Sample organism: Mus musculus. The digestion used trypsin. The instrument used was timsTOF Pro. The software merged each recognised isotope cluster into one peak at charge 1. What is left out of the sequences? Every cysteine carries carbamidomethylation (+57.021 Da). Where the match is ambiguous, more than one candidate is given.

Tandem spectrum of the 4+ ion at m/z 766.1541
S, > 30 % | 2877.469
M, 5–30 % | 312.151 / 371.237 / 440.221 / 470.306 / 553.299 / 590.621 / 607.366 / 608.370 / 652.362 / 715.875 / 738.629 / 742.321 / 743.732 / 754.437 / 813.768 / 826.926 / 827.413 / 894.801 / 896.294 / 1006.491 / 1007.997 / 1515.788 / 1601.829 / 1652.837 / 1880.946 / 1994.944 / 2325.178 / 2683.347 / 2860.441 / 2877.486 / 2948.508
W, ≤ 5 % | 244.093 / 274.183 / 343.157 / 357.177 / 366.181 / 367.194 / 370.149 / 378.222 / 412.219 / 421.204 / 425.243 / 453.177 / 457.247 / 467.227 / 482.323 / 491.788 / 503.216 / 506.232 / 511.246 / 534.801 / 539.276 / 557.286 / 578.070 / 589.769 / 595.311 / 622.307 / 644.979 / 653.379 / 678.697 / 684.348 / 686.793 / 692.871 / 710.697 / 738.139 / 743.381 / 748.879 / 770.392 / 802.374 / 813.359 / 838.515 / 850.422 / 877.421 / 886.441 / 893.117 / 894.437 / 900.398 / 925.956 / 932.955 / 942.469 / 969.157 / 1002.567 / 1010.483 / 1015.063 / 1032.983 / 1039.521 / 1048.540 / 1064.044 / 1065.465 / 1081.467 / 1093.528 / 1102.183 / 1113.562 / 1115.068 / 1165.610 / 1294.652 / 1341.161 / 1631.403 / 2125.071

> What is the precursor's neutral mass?
Applying (m/z − 1.00728) × 4 yields 3060.587 Da.

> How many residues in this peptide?
It contains 27 residues.

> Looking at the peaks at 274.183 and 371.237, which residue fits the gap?
The residue matching the gap of 97.054 is proline (P), residue mass 97.053.

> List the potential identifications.
IAPVDQIVTLMLDHMTNTSNIFHVPVR (99%)

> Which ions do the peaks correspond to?
DQ internal at 244.093; y2 at 274.183; DQI internal at 357.177; y3 at 371.237; y4 at 470.306; y9 2+ at 534.801; PVDQI internal at 553.299; y5 at 607.366; PVDQIV internal at 652.362; y12-NH3 2+ at 684.348; y12 2+ at 692.871; y6 at 754.437; y14 2+ at 826.926; y17 2+ at 1006.491; y19 2+ at 1113.562; y23 2+ at 1341.161; y13 at 1515.788; y14 at 1652.837; y16 at 1880.946; y17-NH3 at 1994.944; y18 at 2125.071; y20 at 2325.178; y25-NH3 at 2860.441; y25 at 2877.469; y26 at 2948.508

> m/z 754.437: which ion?
Assignment for m/z 754.437: y6, i.e. the last 6 residues (FHVPVR), charge 1+.